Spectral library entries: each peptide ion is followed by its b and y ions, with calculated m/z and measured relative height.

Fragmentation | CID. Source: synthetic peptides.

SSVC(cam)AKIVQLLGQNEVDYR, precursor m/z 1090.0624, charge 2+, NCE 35
338.182	400	y2+
434.170	22	b4+
453.209	70	y3+
487.260	62	b9++
505.208	53	b5+
547.267	6	y9++
552.278	70	y4+
600.344	6	b11++
633.302	80	b6+
681.320	55	y5+
717.373	6	y12++
746.387	344	b7+
795.363	182	y6+
814.427	28	b15++
837.962	93	y14++
845.455	222	b8+
873.481	63	y15++
921.475	8	b17++
923.422	132	y7+
973.514	117	b9+
980.443	999	y8+
1003.030	52	y17++
1046.546	27	y18++
1086.598	1	b10+
1093.527	19	y9+
1199.682	324	b11+
1206.611	351	y10+
1256.703	71	b12+
1334.670	401	y11+
1384.762	76	b13+
1433.738	636	y12+
1498.805	31	b14+
1546.822	330	y13+
1627.847	39	b15+
1674.917	53	y14+
1726.916	57	b16+
1745.954	20	y15+
1841.943	290	b17+
1905.985	4	y16+

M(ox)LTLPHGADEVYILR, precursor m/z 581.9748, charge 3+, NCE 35
175.119	4	y1+
201.147	4	y3++
261.127	116	b2+
282.679	23	y4++
288.203	26	y2+
332.213	12	y5++
355.189	19	b6++
362.174	26	b3+
383.699	9	b7++
396.734	5	y6++
401.287	57	y3+
419.218	11	b8++
454.248	9	y7++
475.258	12	b4+
476.731	27	b9++
518.277	9	y9++
541.253	61	b10++
564.350	258	y4+
572.311	35	b5+
586.807	45	y10++
590.787	13	b11++
635.333	309	y11++
663.419	67	y5+
672.319	14	b12++
691.875	188	y12++
709.370	17	b6+
728.861	4	b13++
742.399	999	y13++
766.392	5	b7+
785.403	2	b14++
792.461	47	y6+
798.941	101	y14++
837.429	4	b8+
907.488	33	y7+
952.456	4	b9+
978.525	10	y8+
1035.547	60	y9+
1081.498	16	b10+
1172.606	4	y10+
1180.567	10	b11+
1269.659	8	y11+
1343.630	1	b12+

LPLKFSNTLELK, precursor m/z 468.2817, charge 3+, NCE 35
130.602	1	y2++
147.113	7	y1+
195.123	1	y3++
211.144	36	b2+
251.665	3	y4++
260.197	128	y2+
300.199	1	b5++
302.189	5	y5++
324.228	10	b3+
343.715	4	b6++
359.211	1	y6++
389.239	20	y3+
400.737	5	b7++
402.727	1	y7++
451.261	11	b8++
452.323	8	b4+
476.261	4	y8++
502.324	46	y4+
507.803	13	b9++
599.392	4	b5+
603.371	28	y5+
628.866	8	b11++
645.377	999	y11++
686.424	5	b6+
717.414	7	y6+
800.466	4	b7+
804.446	9	y7+
901.514	6	b8+
951.515	24	y8+
1014.598	2	b9+
1079.609	4	y9+
1143.641	3	b10+
1192.694	1	y10+

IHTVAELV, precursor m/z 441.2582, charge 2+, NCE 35
231.170	288	y2+
251.150	18	b2+
261.655	1	b5++
326.177	1	b6++
352.198	19	b3+
360.213	127	y3+
431.250	19	y4+
451.266	32	b4+
522.303	90	b5+
530.318	8	y5+
631.366	14	y6+
651.346	730	b6+
764.430	999	b7+
768.425	1	y7+

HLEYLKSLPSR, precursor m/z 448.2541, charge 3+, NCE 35
131.579	1	y2++
175.119	39	y1+
180.106	38	y3++
236.648	3	y4++
251.150	159	b2+
262.151	20	y2+
272.132	2	b4++
280.164	6	y5++
344.211	108	y6++
359.204	645	y3+
380.193	53	b3+
392.721	30	b6++
400.753	18	y7++
436.237	186	b7++
472.288	237	y4+
482.285	147	y8++
492.779	101	b8++
541.306	103	b9++
543.256	177	b4+
546.806	245	y9++
559.320	999	y5+
584.822	29	b10++
603.348	232	y10++
656.340	617	b5+
687.415	86	y6+
784.435	107	b6+
800.499	7	y7+
871.467	4	b7+
963.562	3	y8+
984.551	4	b8+

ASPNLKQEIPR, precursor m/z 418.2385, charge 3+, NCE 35
136.589	1	y2++
159.076	127	b2+
175.119	3	y1+
193.132	2	y3++
256.129	1	b3+
257.653	1	y4++
272.172	41	y2+
306.179	5	b6++
321.682	28	y5++
370.172	16	b4+
370.208	16	b7++
385.256	32	y3+
385.730	32	y6++
434.730	10	b8++
442.272	11	y7++
483.256	13	b5+
491.272	27	b9++
499.293	45	y8++
514.298	24	y4+
539.798	12	b10++
547.819	999	y9++
591.336	40	y10++
611.351	7	b6+
642.357	12	y5+
739.410	1	b7+
770.452	1	y6+
868.452	1	b8+
883.536	1	y7+
997.579	1	y8+